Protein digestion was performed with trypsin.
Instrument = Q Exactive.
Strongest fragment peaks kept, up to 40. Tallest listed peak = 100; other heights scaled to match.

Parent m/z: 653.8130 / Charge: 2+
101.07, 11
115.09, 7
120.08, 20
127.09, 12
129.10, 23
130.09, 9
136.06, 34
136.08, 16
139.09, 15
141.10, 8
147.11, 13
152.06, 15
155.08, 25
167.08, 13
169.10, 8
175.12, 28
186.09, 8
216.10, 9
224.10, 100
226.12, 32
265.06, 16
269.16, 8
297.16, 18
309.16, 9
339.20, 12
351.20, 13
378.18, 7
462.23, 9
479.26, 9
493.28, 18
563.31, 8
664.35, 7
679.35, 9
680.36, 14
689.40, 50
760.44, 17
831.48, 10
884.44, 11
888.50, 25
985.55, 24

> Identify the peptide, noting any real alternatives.
S(+79.97)PGPGAAPLQGFK (99%)

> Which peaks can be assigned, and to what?
101.07 is imm(Q); 120.08 is imm(F); 127.09 is internal-PG-CO; 129.10 is y1-H2O; 130.09 is y1-NH3; 141.10 is internal-AP-CO; 147.11 is y1; 155.08 is internal-PG; 167.08 is b2-H3PO4; 169.10 is internal-AP; 186.09 is internal-QG; 224.10 is b3-H3PO4; 226.12 is internal-PGA; 265.06 is b2; 297.16 is internal-PGAA; 309.16 is internal-PGPG; 339.20 is internal-PLQ; 351.20 is y3; 378.18 is b5-H3PO4; 462.23 is y4-NH3; 479.26 is y4; 493.28 is y10²⁺; 689.40 is y6; 760.44 is y7; 831.48 is y8; 888.50 is y9; 985.55 is y10